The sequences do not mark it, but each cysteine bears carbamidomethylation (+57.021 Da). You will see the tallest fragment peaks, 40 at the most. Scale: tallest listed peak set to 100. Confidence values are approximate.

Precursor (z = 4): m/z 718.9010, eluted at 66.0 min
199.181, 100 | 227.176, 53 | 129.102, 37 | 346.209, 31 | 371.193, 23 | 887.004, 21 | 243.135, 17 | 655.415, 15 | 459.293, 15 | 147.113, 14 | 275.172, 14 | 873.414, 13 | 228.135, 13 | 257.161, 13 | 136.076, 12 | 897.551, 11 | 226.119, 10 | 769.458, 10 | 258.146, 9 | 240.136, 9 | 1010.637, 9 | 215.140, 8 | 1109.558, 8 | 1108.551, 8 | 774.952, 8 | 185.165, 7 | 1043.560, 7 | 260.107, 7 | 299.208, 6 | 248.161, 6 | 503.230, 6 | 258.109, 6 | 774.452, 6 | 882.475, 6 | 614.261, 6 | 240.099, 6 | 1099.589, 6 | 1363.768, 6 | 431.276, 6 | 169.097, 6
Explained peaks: y1-H2O 129.102 | y1 147.113 | a2 199.181 | int(LE-CO) 215.140 | int(PQ) 226.119 | b2 227.176 | int(EQ-H2O) 240.099 | int(LE) 243.135 | y2-H2O 257.161 | int(EQ) 258.109 | y2-NH3 258.146 | int(QM) 260.107 | y2 275.172 | y3 346.209 | int(LEQ) 371.193 | y4 459.293 | int(MQKD) 503.230 | y6 655.415 | y7 769.458 | y14 2+ 774.452 | y14 2+ iso1 774.952 | y23 3+ 882.475 | y16 2+ 887.004 | y8 897.551 | y9 1010.637 | b18-NH3 2+ 1043.560 | b9 1099.589 | y12 1363.768
Peptide call: LILEQMQKDPQALSEHLKNPVIAQK at M+1 (90%)
Modified residues: none
Share of listed intensity explained: 82%
Precursor neutral mass: 2871.575 Da (M+1 peak)
Order not shown by the fragments: L3-D9, P10-Q11, A12-L13, S14-H16, P20-V21

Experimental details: The sample comes from Homo sapiens. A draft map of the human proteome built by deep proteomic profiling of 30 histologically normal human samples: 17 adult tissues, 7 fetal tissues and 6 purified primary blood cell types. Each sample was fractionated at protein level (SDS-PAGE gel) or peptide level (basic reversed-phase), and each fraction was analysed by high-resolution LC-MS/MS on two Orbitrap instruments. Sample details: clinical group: histologically normal; time: fetal; material: liver; extract: basic reversed-phase peptide fractionation; method: basic reversed-phase fractionation, LTQ Orbitrap Elite; fraction: 02. Enzyme: trypsin. Fragmentation technique: HCD.